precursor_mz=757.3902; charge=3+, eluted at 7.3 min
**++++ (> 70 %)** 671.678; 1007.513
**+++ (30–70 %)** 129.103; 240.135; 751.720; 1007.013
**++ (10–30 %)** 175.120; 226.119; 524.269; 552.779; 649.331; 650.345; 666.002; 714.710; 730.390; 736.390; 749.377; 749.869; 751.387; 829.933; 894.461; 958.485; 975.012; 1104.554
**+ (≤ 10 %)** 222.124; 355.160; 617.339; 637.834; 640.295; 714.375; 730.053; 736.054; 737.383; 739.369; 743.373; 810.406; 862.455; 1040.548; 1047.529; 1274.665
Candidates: {"EKPQEGEVVAVGPGKM[Oxidation]EKGER": "85%"}
Mods: oxidation on M16 | Chemical formula: C95H160N28O34S | Monoisotopic mass: 2269.1372 Da | Mass error: +5.1 ppm | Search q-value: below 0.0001 | Species: Acididesulfobacillus acetoxydans | Measured neutral mass: 2269.149 Da | Stretches of unproven order: G6-V9, A10-V11, P13-E20
Assigned peaks:
  175.120 y1
  226.119 internal-PQ
  240.135 b2-H2O
  355.160 internal-PQE
  524.269 y9 2+
  552.779 y10 2+
  637.834 y12 2+
  640.295 internal-PQEGEV
  671.678 y19 3+
  714.375 y20 3+
  714.710 y20 3+ isotope
  736.054 prec-CH4SO 3+
  736.390 prec-CH4SO 3+ isotope
  751.387 prec-H2O 3+
  751.720 prec-NH3 3+
  829.933 y16 2+
  862.455 y17-CH4SO 2+
  894.461 y17 2+
  958.485 y18 2+
  975.012 y19-CH4SO 2+
  1007.013 y19 2+
  1007.513 y19 2+ isotope
  1040.548 y10-CH4SO
  1047.529 y9
  1104.554 y10
  1274.665 y12

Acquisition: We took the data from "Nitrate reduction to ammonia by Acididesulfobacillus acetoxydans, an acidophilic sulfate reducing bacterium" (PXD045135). Sampled organism(s): Acididesulfobacillus acetoxydans. Proteins were proteolysed with trypsin. The instrument was Orbitrap Exploris 480, and the fragmentation method was HCD.